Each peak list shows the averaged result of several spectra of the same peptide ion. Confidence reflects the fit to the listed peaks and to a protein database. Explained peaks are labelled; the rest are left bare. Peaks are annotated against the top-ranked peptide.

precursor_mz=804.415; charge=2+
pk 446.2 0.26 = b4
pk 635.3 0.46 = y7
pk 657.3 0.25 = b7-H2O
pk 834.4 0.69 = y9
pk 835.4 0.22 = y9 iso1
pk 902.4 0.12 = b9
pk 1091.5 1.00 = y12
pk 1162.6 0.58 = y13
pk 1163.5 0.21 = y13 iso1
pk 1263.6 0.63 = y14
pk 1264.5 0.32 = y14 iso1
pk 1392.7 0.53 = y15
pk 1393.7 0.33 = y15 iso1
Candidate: SKETASAVQATATASGK
Certainty: strong, 90%
Modifications: none | Intensity explained: 100% | Bond coverage: 7 of 16

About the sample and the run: The origin of the sample is Zea mays. Spectra were acquired by HCD fragmentation. Fragment tolerance: 0.5 m/z.